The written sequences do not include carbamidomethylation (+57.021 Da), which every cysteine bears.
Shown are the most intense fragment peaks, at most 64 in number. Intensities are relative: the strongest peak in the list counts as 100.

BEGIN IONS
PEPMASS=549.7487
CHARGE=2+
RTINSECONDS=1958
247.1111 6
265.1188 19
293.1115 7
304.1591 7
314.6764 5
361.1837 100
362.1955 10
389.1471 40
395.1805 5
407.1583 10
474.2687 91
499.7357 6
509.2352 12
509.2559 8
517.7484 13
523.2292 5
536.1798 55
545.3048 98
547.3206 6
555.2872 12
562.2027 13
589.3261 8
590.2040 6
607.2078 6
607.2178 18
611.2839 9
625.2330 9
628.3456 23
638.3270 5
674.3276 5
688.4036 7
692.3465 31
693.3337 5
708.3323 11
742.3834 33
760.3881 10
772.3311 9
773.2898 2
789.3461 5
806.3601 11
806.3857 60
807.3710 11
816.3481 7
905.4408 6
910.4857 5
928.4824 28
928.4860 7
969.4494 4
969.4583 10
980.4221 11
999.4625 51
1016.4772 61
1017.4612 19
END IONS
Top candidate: EYNM[Oxidation]ALGER (99%)
Elemental formula: C45H71N13O17S; Calculated monoisotopic mass: 1097.4812 Da; Error: +1.5 ppm; Cleavages seen: 7 of 8; Order taken from the database: E8-R9
Ions assigned: y2 = 304.1591, y3 = 361.1837, y4 = 474.2687, y5 = 545.3048, y6 = 692.3465, y7 = 806.3857, y8 = 969.4494, b2 = 293.1115, b3 = 407.1583, b5 = 625.2330, y6-CH4SO = 628.3456, y6-H2O = 674.3276, y7-CH4SO = 742.3834, y7-NH3++ = 395.1805, b3-H2O = 389.1471, b4-H2O = 536.1798, b5-H2O = 607.2178, a2 = 265.1188, parent-CH4SO++ = 517.7484

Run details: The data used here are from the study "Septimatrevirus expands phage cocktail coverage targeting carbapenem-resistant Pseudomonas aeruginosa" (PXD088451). Digestion was done with trypsin. The instrument in this experiment was timsTOF HT.